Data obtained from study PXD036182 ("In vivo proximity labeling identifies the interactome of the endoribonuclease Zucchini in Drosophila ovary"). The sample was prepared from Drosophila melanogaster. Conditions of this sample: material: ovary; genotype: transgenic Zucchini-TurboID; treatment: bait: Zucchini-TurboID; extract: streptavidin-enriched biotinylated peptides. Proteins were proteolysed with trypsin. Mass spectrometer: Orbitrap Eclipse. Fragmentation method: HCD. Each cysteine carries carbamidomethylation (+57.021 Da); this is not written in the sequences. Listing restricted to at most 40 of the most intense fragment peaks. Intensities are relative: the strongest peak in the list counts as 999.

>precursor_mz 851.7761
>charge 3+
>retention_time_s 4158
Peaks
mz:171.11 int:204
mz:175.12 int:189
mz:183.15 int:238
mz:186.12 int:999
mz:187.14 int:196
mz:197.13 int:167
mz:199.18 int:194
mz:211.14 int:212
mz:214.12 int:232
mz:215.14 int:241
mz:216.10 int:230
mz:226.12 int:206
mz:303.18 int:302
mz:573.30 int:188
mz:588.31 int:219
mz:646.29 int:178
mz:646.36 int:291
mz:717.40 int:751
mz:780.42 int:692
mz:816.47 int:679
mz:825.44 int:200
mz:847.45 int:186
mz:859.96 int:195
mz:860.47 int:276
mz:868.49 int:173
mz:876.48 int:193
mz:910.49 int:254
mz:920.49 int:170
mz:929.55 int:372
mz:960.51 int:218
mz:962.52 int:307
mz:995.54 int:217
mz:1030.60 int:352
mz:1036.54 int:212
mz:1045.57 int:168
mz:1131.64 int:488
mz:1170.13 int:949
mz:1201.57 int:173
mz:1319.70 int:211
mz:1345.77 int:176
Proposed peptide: NTGPLM[+15.9949]GMATAFTLTTLVATNARGK (strong)
Mods: oxidation on M6
Chemical formula: C109H185N31O35S2
Theoretical neutral mass: 2552.3091 Da
Mass error: -1.0 ppm
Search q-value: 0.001
Taxon: Drosophila melanogaster
Termini: one end was not made by the enzyme
Explained peaks:
y6: 646.36
y7 +A: 717.40
y8 +V: 816.47
y9 +L: 929.55
y10 +T: 1030.60
y11 +T: 1131.64
y13 +TL: 1345.77
y17++: 868.49
y19++ +GM: 962.52
b2 +NT: 216.10
y2-H2O: 186.12
y17-NH3++: 859.96
y17-NH3++ isotope: 860.47